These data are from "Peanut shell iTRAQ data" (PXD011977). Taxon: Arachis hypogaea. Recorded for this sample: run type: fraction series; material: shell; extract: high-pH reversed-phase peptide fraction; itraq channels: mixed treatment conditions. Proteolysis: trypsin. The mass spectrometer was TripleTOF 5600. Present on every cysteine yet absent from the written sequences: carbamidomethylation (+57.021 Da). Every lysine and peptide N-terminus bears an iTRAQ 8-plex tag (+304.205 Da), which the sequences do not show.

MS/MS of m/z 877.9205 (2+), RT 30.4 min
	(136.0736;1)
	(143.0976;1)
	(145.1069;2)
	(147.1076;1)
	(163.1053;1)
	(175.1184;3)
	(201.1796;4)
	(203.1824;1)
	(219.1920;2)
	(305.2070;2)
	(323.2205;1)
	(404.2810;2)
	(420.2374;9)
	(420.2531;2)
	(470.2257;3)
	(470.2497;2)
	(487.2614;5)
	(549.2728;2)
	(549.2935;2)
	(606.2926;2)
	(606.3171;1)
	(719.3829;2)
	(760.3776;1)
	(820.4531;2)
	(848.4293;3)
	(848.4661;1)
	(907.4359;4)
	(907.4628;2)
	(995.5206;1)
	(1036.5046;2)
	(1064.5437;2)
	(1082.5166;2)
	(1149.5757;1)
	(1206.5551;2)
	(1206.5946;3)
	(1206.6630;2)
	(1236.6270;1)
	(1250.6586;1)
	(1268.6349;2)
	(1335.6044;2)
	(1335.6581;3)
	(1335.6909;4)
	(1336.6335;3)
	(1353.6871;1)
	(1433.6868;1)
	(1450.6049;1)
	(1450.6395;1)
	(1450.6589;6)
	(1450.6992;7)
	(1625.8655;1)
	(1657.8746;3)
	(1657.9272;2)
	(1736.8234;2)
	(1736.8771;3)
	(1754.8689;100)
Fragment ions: 175.1184 y1 | 487.2614 y4 | 760.3776 y6 | 907.4359 y7 | 1036.5046 y8 | 1149.5757 y9 | 1206.5946 y10 | 1335.6581 y11 | 420.2374 b1 | 549.2728 b2 | 606.2926 b3 | 719.3829 b4 | 848.4293 b5 | 1082.5166 b7 | 1268.6349 b8 | 1754.8689 prec
Putative peptide: DEGLEFSWPTNR (very high)
PTMs: only the fixed ones | Molecular formula: C71[13C]7H115N20[15N]O25 | Theoretical neutral mass: 1753.8578 Da | Bond coverage: 9 of 11 | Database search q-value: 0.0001